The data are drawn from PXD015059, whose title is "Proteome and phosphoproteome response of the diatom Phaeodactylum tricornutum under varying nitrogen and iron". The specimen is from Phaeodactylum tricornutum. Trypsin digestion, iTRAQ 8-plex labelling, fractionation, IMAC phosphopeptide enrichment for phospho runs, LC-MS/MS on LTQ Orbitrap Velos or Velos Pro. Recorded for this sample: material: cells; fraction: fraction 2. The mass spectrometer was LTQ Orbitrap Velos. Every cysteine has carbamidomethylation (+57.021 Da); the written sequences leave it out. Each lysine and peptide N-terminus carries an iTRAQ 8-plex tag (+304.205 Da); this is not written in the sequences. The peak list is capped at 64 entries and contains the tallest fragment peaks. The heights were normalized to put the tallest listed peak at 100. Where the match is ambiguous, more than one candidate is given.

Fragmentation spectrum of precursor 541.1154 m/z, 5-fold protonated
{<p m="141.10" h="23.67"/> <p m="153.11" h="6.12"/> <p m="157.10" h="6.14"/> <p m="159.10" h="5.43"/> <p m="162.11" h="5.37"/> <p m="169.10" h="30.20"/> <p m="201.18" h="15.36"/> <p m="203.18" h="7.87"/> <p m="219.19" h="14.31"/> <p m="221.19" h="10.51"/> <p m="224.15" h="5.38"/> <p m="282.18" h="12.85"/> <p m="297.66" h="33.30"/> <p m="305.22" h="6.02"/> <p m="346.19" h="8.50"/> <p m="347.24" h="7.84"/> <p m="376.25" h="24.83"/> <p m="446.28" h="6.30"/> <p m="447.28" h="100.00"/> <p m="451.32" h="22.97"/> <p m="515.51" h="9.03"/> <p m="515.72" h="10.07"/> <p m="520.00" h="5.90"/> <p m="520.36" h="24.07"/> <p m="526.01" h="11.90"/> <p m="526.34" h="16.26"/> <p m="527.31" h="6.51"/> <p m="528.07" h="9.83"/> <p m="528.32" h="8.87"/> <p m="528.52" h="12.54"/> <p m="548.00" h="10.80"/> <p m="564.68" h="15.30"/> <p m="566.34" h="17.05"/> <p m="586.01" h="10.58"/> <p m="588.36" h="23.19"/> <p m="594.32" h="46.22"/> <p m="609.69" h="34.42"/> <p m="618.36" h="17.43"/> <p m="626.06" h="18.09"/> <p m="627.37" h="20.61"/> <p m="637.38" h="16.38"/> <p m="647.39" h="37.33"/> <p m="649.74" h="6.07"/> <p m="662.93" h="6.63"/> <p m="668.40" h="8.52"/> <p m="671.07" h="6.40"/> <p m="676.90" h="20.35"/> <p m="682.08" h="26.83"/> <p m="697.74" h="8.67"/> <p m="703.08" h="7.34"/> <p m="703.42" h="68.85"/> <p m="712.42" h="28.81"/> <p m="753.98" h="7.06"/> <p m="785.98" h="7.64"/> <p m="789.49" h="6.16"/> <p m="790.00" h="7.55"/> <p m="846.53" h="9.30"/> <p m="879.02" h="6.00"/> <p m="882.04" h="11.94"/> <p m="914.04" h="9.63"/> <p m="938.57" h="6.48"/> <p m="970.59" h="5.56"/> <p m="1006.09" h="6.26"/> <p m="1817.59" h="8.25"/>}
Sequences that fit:
- AAM[+15.9949]PALANAM[+15.9949]VIGDKRK 99%
Calculated monoisotopic mass: 2700.5547 Da; Matched intensity: 55%; Observed mass: 2700.541 Da; Stretches of unproven order: M10-D14, K15-R16
Matched peaks:
m/z 451.32: y1
m/z 520.36: y3^2
m/z 347.24: y3^3
m/z 785.98: y8^2
m/z 548.00: y9^3
m/z 586.01: y10^3
m/z 914.04: y11^2
m/z 609.69: y11^3
m/z 970.59: y12^2
m/z 647.39: y12^3
m/z 1006.09: y13^2
m/z 671.07: y13^3
m/z 703.42: y14^3
m/z 376.25: b1
m/z 447.28: b2
m/z 594.32: b3
m/z 753.98: y8-CH4SO^2
m/z 882.04: y11-CH4SO^2
m/z 938.57: y12-CH4SO^2
m/z 627.37: b4-CH4SO
m/z 528.32: prec-CH4SO^5
m/z 141.10: int. PA-CO
m/z 169.10: int. PA
m/z 282.18: int. PAL
m/z 305.22: whole tag
m/z 528.52: prec-CH4SO^5 M+1